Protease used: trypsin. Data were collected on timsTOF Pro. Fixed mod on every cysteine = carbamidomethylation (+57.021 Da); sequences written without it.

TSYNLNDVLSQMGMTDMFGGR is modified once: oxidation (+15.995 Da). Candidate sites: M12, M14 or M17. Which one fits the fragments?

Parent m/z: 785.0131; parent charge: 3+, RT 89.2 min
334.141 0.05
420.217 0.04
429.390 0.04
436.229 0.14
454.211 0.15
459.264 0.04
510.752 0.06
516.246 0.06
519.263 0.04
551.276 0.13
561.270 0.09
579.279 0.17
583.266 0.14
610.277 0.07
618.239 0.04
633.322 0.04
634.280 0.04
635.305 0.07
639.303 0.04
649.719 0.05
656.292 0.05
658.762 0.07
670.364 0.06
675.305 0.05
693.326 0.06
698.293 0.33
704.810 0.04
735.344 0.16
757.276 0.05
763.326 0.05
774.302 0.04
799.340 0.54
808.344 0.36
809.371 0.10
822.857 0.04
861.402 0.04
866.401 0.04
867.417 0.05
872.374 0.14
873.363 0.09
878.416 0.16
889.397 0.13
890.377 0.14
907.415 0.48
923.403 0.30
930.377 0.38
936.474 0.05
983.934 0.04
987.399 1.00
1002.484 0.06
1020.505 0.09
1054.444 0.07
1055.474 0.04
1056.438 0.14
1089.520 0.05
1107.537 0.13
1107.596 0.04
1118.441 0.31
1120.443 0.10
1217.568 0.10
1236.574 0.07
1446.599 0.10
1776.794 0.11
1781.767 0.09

What is seen for y5 at 583.266, y6 at 698.293 and y7 at 799.340 fits M17 and does not fit M14. The observation of y7 at 799.340, y8 at 930.377 and y9 at 987.399 is consistent with M17 and inconsistent with M12. The location is M17: TSYNLNDVLSQMGMTDM[Oxidation]FGGR.

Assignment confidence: 0.99
Assignments: 436.229 = y4, 583.266 = y5, 698.293 = y6, 799.340 = y7, 930.377 = y8, 987.399 = y9, 1118.441 = y10, 1446.599 = y13, 579.279 = b5, 693.326 = b6, 808.344 = b7, 907.415 = b8, 1020.505 = b9, 1107.537 = b10, 735.344 = y7-CH4SO, 923.403 = y9-CH4SO, 1054.444 = y10-CH4SO, 658.762 = y12-NH3²⁺, 334.141 = b3-H2O, 561.270 = b5-H2O, 675.305 = b6-H2O, 889.397 = b8-H2O, 890.377 = b8-NH3, 1002.484 = b9-H2O, 1089.520 = b10-H2O, 1217.568 = b11-H2O